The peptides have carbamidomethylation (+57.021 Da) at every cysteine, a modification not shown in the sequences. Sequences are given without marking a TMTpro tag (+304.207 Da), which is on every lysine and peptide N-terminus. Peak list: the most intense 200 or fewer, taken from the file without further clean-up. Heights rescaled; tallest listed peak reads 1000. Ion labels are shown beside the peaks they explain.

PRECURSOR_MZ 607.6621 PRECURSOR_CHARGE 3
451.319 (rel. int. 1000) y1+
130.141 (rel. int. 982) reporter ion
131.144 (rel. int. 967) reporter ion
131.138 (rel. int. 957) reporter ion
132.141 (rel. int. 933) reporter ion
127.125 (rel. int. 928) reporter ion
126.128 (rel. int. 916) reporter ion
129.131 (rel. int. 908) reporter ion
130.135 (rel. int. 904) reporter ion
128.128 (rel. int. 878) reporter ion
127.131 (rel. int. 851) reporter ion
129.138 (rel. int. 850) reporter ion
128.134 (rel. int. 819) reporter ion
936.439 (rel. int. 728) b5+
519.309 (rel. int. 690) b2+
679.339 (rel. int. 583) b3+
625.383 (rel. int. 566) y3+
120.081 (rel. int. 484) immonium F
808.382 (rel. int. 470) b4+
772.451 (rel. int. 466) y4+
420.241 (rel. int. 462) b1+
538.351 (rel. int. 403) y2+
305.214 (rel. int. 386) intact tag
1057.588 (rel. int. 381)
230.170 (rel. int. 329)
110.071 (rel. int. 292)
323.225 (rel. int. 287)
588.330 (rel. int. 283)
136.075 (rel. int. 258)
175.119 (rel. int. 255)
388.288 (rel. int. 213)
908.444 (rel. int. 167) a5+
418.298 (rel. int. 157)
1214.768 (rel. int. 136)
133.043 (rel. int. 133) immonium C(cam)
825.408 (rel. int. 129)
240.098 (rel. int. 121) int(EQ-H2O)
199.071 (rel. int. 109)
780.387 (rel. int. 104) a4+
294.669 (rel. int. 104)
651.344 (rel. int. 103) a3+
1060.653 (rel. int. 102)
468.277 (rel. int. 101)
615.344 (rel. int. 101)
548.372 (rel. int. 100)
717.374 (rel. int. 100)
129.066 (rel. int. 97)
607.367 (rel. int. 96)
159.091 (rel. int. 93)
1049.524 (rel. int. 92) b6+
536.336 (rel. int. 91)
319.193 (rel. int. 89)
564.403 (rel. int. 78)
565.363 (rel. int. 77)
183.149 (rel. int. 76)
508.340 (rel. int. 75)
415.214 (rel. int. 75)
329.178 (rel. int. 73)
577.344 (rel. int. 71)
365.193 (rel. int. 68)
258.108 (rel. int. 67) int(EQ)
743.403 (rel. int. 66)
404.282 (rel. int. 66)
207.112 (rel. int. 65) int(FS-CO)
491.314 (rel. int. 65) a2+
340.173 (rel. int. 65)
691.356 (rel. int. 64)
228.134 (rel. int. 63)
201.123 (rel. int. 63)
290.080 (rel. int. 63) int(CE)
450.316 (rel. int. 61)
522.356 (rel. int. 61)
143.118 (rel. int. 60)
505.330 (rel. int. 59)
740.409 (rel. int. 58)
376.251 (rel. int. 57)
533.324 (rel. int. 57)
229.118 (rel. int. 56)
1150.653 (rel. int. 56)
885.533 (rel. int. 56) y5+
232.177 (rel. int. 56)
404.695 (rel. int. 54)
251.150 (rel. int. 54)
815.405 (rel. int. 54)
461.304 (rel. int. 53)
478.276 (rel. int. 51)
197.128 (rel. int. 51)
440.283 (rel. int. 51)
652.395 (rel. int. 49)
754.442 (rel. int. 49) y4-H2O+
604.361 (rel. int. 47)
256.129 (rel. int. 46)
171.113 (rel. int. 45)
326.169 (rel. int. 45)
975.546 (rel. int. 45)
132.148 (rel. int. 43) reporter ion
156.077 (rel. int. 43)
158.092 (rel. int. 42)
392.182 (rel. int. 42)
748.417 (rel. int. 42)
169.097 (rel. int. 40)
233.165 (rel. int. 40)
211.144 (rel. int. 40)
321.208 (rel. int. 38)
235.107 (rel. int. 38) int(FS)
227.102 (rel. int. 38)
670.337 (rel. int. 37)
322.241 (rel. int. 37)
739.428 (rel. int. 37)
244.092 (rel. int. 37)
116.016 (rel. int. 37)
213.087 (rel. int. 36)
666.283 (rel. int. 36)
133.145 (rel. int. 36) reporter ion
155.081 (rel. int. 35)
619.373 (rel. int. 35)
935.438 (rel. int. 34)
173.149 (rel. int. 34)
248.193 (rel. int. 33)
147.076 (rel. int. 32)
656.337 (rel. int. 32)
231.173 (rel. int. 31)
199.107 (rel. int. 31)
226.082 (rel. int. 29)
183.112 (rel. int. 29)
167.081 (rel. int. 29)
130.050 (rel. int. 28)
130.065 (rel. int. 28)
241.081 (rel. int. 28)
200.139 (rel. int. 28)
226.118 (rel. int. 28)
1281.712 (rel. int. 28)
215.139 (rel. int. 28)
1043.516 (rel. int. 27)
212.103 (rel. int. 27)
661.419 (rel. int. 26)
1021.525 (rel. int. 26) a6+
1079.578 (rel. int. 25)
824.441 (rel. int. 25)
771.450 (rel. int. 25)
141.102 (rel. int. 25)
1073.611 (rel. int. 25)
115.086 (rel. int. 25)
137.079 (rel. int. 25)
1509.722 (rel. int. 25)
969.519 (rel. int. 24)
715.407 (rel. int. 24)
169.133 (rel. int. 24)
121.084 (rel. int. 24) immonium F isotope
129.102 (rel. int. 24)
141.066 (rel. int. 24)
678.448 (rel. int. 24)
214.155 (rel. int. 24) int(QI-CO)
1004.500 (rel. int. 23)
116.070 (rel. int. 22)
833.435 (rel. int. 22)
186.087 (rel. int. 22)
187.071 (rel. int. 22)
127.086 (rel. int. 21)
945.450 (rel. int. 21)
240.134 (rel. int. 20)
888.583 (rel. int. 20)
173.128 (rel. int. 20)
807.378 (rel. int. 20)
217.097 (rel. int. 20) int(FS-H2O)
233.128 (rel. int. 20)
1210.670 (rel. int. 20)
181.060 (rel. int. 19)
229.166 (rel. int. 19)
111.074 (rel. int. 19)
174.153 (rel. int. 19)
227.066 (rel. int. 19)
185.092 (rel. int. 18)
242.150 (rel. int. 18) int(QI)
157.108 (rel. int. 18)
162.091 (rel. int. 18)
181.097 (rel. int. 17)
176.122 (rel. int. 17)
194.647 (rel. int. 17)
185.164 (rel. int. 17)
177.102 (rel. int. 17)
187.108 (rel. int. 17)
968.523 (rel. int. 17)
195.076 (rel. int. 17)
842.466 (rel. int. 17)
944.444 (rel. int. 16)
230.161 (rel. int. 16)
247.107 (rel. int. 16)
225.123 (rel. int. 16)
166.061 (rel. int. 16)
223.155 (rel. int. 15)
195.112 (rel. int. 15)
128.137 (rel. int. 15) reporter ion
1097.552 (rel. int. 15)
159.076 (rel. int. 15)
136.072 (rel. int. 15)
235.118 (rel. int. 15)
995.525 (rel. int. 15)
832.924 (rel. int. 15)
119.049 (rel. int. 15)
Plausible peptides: {"DVCEQIFSSK": "99%"}
Modified residues: only the fixed ones
Calculated mass: 1819.9635 Da
Explained intensity: 68%
Backbone bonds with an ion: 9 of 9
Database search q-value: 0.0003
Source protein: Reversion-inducing cysteine-rich protein with Kazal motifs (Reck, Q9Z0J1)
Position in protein: 49-58
Organism: Mus musculus

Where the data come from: The sample originates from Mus musculus. The sample: material: chondrocytes; extract: total protein (unenriched); fraction: 03. Cleaved with trypsin. The mass spectrometer used for acquisition was Orbitrap Fusion Lumos.